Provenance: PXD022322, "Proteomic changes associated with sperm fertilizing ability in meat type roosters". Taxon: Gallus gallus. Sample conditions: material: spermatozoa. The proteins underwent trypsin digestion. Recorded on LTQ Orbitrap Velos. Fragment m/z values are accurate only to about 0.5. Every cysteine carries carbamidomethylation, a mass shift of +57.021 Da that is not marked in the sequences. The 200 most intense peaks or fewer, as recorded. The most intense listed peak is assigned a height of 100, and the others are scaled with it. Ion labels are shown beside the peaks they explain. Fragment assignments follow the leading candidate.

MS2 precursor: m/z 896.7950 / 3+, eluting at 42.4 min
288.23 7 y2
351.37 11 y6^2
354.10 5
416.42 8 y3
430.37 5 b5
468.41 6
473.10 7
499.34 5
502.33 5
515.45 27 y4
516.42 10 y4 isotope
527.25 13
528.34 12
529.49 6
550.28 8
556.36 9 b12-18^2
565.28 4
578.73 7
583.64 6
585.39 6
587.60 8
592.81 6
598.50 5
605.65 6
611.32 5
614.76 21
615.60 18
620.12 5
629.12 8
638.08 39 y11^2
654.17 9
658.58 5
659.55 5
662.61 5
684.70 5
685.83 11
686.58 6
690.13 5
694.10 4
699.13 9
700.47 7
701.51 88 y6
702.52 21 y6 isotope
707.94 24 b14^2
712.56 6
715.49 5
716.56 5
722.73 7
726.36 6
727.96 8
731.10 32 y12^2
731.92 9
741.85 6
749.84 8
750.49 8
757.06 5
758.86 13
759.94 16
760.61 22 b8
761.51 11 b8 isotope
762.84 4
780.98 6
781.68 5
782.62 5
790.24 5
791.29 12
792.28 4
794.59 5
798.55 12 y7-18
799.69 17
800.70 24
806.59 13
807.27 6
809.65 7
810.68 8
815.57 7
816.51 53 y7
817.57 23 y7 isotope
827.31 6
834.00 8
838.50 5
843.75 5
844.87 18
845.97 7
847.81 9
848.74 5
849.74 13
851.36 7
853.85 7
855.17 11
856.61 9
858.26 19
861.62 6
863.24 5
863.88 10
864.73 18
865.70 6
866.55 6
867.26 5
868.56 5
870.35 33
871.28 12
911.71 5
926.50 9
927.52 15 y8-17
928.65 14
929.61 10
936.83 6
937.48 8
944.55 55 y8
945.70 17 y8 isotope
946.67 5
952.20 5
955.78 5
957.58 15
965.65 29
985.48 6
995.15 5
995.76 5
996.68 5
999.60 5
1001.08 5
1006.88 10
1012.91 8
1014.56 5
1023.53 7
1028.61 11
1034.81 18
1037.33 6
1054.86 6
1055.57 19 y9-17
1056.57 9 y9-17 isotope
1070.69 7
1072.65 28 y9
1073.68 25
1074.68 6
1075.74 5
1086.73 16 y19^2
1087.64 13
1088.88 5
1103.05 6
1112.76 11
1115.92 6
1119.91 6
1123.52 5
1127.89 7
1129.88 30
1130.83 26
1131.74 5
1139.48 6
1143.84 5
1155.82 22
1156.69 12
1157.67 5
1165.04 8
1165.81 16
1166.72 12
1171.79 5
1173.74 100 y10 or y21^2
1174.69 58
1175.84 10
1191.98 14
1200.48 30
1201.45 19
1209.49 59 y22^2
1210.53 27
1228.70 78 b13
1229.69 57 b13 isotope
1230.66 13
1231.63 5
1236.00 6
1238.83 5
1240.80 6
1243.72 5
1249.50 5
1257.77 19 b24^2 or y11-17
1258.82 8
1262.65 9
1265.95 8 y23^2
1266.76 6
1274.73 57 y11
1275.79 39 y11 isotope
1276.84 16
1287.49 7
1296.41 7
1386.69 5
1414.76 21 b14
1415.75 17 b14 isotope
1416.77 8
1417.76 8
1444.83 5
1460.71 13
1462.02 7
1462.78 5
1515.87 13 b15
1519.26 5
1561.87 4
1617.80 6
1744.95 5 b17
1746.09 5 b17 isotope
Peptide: TGLASSSRPASNVWTTQQDGEVKLR (almost certain)
Modified residues: none
Taxon: Gallus gallus